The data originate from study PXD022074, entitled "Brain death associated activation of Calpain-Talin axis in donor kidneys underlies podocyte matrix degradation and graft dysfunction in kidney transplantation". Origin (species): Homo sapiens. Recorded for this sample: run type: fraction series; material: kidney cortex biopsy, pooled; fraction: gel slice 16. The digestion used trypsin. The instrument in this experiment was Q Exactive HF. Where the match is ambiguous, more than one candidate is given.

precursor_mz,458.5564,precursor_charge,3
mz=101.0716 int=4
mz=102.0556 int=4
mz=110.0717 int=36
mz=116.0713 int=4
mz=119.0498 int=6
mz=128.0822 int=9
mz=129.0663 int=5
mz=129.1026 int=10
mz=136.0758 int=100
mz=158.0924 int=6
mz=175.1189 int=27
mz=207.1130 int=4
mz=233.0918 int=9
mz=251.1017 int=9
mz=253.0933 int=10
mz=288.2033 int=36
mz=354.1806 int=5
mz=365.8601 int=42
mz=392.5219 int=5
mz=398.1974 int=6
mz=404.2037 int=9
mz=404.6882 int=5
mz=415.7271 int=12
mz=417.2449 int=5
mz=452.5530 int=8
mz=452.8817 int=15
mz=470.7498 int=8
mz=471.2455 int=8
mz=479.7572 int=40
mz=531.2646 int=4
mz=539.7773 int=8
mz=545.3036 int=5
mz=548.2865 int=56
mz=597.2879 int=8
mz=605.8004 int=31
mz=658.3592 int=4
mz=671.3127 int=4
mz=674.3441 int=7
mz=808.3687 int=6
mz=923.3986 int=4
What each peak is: y1 +R 175.1189, y2 +L 288.2033, y3 +E 417.2449, y4 +Q 545.3036, y5 +E 674.3441, y6²⁺ +R 415.7271, y7²⁺ +Q 479.7572, y8²⁺ +H 548.2865, y8³⁺ 365.8601, y9²⁺ +D 605.8004, y9³⁺ 404.2037, y1-NH3 158.0924, y7-H2O²⁺ 470.7498, y7-NH3²⁺ 471.2455, y8-NH3²⁺ 539.7773, y9-NH3²⁺ 597.2879, a2 251.1017, precursor-H2O³⁺ 452.5530, precursor-NH3³⁺ 452.8817, internal DH 253.0933, Q immonium 101.0716, E immonium 102.0556, H immonium 110.0717, Y immonium 136.0758
ID: YDHQREQELR
How sure: 99%
Modified residues: none
Precursor error: -0.7 ppm
Matched intensity: 84%
Protein match: Calponin-1 (CNN1, P51911)
Location: 26-35
Measured neutral mass: 1372.647 Da